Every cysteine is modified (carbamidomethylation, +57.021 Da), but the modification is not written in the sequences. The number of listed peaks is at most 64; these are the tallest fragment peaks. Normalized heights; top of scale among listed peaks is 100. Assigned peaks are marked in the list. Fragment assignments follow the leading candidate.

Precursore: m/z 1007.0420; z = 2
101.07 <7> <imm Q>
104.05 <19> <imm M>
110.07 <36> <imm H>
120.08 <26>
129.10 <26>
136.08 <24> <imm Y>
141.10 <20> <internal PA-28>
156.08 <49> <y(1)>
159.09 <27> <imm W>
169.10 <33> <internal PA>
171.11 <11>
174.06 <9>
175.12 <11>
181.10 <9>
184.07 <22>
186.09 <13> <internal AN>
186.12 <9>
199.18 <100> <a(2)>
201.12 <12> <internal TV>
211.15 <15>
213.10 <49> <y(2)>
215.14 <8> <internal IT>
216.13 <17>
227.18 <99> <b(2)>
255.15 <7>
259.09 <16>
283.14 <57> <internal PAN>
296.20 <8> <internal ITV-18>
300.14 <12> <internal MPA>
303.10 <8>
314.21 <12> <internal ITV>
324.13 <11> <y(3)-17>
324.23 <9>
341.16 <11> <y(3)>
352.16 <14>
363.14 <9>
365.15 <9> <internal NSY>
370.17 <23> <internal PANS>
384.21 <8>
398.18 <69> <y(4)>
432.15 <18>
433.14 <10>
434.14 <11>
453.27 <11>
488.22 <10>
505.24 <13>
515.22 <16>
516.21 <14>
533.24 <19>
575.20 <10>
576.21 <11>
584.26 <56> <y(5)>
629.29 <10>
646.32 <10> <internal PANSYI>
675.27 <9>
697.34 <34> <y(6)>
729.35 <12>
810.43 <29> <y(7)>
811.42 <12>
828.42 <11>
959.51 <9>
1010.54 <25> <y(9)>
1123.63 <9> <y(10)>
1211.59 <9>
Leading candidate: IIMPANSYITVLLWGQGH
How sure: 90%
Modified residues: none | Precursor error: +7.0 ppm | Backbone bonds with an ion: 10 of 17 | Source protein: Ecp2 effector protein domain-containing protein (NCU06912, Q7S3E1) | Position in protein: 191-208 | Organism: Neurospora crassa | Order not fixed by the main ion series: M3-Y8, T10-V11

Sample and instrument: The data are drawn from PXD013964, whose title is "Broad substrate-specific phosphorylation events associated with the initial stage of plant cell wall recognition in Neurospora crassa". Source organism: Neurospora crassa. Sample conditions: strain: FGSC 2489; genotype: wild type; medium: Vogel's salts, pre-grown on 2% sucrose; treatment: cellobiose; dose: 0.5%; time: 2 minute. Peptides were generated by digestion with trypsin. Mass spectrometer used: Q Exactive.